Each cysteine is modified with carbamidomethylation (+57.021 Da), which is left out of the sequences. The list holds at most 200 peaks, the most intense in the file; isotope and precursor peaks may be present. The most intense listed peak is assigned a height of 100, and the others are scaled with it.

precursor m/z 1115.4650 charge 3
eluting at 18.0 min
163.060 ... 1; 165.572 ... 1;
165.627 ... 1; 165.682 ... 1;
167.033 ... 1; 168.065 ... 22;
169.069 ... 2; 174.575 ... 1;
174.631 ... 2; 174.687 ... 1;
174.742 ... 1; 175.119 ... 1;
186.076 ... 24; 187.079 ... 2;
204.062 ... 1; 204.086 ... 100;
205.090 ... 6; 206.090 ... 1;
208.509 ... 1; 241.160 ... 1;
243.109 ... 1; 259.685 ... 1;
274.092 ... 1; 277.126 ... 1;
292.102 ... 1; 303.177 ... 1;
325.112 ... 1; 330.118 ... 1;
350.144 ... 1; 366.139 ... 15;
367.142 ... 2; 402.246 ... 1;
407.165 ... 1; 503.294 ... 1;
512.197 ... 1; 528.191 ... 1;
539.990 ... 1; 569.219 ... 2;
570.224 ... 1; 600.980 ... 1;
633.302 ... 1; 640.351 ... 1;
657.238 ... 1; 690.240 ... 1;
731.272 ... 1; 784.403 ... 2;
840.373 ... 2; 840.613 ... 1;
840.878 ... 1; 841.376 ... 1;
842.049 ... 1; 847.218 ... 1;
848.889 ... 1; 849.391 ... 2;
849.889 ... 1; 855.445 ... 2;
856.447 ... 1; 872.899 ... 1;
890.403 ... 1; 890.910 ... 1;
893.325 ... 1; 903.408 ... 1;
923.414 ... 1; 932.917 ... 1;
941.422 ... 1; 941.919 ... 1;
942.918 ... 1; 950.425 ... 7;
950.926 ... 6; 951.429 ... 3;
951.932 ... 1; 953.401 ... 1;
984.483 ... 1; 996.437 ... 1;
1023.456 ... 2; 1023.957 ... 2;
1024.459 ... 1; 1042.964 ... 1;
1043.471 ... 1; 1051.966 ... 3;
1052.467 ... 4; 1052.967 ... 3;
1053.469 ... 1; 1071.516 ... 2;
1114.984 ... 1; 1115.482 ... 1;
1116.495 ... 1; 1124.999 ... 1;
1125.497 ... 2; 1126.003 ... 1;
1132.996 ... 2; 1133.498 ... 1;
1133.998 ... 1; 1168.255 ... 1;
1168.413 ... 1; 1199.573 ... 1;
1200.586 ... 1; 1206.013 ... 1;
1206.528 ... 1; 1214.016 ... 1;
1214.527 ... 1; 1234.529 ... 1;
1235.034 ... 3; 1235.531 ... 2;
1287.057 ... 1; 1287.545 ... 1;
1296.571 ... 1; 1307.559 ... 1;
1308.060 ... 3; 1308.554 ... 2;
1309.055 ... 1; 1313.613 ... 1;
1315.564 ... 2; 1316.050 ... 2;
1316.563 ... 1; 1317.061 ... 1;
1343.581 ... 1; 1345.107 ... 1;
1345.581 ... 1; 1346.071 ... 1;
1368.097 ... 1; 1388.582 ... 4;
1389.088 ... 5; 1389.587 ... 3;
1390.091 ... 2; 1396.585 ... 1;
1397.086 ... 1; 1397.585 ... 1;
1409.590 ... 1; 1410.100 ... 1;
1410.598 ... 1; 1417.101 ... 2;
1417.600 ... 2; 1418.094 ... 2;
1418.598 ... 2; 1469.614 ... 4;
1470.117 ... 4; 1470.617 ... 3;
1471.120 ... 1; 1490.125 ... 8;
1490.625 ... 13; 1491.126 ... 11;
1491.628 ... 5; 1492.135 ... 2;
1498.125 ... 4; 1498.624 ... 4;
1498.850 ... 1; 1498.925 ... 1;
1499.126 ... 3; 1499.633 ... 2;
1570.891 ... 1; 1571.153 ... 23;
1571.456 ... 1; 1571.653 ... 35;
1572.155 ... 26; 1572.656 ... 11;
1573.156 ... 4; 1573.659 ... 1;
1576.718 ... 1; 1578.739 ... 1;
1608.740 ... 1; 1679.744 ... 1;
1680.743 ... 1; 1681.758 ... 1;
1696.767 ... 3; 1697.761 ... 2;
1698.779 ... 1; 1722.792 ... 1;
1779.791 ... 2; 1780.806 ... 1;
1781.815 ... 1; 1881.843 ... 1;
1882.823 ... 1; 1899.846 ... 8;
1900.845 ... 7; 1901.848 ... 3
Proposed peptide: GYYN[Glycan:HexNAc5Hex3Fuc1]QSEGGSHTIQR
Confidence: fairly confident
Alternative assignments: none
Mods: an N-glycan of composition HexNAc5Hex3Fuc1 on N4
Formula: C135H210N28O70
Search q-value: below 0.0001
Neutral mass: 3343.373 Da
Peaks accounted for: 168.065 oxonium HexNAc-2H2O | 169.069 oxonium HexNAc-2H2O isotope | 175.119 y1 | 186.076 oxonium HexNAc-H2O | 187.079 oxonium HexNAc-H2O isotope | 204.086 oxonium HexNAc | 205.090 oxonium HexNAc isotope | 243.109 internal NQ | 303.177 y2 | 366.139 oxonium HexHexNAc | 367.142 oxonium HexHexNAc isotope | 848.889 Y0^2 | 849.391 Y0^2 isotope | 849.889 Y0^2 2nd isotope | 855.445 y8 | 856.447 y8 isotope | 950.425 Y1^2 | 950.926 Y1^2 isotope | 951.429 Y1^2 2nd isotope | 951.932 Y1^2 3rd isotope | 1023.456 Y1+Fuc^2 | 1023.957 Y1+Fuc^2 isotope | 1024.459 Y1+Fuc^2 2nd isotope | 1051.966 Y2^2 | 1052.467 Y2^2 isotope | 1052.967 Y2^2 2nd isotope | 1053.469 Y2^2 3rd isotope | 1071.516 y10 | 1124.999 Y2+Fuc^2 | 1125.497 Y2+Fuc^2 isotope | 1126.003 Y2+Fuc^2 2nd isotope | 1132.996 Y3^2 | 1133.498 Y3^2 isotope | 1133.998 Y3^2 2nd isotope | 1696.767 Y0 | 1697.761 Y0 isotope | 1698.779 Y0 2nd isotope | 1899.846 Y1 | 1900.845 Y1 isotope | 1901.848 Y1 2nd isotope

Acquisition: enzyme=trypsin. Fragmentation type: HCD.